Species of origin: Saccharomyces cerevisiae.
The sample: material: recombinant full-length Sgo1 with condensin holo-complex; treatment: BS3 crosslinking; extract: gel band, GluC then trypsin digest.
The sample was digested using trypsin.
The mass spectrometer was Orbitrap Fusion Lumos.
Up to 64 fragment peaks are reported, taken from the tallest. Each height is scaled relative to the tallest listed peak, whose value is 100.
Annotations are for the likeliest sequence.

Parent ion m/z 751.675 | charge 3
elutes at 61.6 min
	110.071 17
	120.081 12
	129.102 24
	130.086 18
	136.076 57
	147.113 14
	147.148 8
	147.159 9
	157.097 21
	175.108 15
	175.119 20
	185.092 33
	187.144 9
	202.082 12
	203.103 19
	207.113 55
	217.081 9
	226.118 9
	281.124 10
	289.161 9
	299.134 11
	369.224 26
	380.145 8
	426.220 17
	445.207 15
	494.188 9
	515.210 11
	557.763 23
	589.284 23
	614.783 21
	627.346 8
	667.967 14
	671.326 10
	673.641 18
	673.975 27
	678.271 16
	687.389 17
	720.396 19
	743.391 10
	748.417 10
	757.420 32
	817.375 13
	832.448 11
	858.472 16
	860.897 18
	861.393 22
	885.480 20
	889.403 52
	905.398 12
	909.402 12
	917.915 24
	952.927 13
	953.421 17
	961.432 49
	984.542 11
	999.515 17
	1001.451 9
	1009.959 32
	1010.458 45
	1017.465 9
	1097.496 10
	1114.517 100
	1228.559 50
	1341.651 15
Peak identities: 175.119: y1 +R | 289.161: y2 +N | 426.220: y3 +H | 589.284: y4 +Y | 889.403: y6 +HY | 445.207: y6^2 | 1017.465: y7 +Q | 1114.517: y8 +P | 557.763: y8^2 | 1228.559: y9 +N | 614.783: y9^2 | 1341.651: y10 +I | 671.326: y10^2 | 817.375: y12^2 +EY | 860.897: y13^2 +S | 917.915: y14^2 +N | 961.432: y15^2 +S | 1009.959: y16^2 +P | 673.641: y16^3 | 1097.496: y8-17 | 909.402: y14-17^2 | 952.927: y15-17^2 | 1001.451: y16-17^2 | 905.398: b15-18^2 | 207.113: a2 | 157.097: internal PS-28 | 185.092: internal PS | 202.082: internal SN | 217.081: internal SE | 226.118: internal PQ | 281.124: internal PSN-18 | 299.134: internal PSN | 380.145: internal SEY | 494.188: internal NSEY | 515.210: internal PSNSE | 678.271: internal PSNSEY | 110.071: imm. H | 136.076: imm. Y | 673.975: y16^3 13C | 861.393: y13^2 13C | 953.421: y15-17^2 13C | 1010.458: y16^2 13C
Match: AYPSNSEYINPQHYYHNR
Confidence: 0.99
Mods: none
Molecular formula: C101H137N29O31
Organism: Saccharomyces cerevisiae
Observed mass: 2252.003 Da